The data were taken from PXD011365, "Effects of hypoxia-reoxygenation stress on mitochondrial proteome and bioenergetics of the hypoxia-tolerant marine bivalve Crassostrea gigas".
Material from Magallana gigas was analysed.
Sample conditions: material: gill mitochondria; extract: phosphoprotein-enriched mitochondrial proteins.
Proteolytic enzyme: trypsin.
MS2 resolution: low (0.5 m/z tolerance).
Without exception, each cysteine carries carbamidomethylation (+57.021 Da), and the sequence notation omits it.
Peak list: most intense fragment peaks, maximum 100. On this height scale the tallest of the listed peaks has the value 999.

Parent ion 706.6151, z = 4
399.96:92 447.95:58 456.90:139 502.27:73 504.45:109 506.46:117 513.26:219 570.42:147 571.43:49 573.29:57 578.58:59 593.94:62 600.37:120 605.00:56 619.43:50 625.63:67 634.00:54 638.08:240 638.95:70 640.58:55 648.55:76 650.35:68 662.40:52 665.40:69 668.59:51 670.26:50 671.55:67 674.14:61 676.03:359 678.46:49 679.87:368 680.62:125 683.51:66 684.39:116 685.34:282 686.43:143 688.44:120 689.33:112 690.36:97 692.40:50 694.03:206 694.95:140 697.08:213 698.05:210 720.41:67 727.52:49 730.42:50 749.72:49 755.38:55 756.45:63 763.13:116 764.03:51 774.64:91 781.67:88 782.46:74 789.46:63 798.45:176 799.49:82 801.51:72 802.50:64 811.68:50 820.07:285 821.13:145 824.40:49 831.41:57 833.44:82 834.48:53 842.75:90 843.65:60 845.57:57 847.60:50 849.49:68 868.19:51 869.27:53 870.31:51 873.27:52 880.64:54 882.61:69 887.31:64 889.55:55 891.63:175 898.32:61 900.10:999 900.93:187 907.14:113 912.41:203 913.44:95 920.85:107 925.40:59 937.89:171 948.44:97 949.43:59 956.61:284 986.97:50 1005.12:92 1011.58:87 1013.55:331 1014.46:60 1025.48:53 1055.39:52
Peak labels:
y4 502.27
y5 +A 573.29
y6 +I 686.43
y7 +D 801.51
y9 +PI 1011.58
y9 2+ 506.46
y14 2+ 763.13
y15 2+ +N 820.07
y16 2+ +C 900.10
y17 2+ +L 956.61
y18 2+ +N 1013.55
y18 3+ 676.03
b6 685.34
b7 +I 798.45
b7 2+ 399.96
b8 +N 912.41
b8 2+ 456.90
b9 +L 1025.48
b9 2+ 513.26
b16 2+ 907.14
y10 2+ or b5 570.42
b7 13C 799.49
b8 13C 913.44
Candidate: NRADIDINLCNNDGVKPIDIALQNK
Confidence: 99%
Modified residues: only the fixed ones
Formula: C118H199N37O41S
Theoretical neutral mass: 2822.4345 Da
Mass error: -1.1 ppm
Intensity explained: 41%
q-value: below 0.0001
Source protein: Ankyrin-1 (CGI_10010049, K1QJK8)
Location: 388-412
Protein's organism: Magallana gigas
Neutral mass: 2822.431 Da
Order not shown by the fragments: N1-D6, N12-K16, P17-I18, L22-K25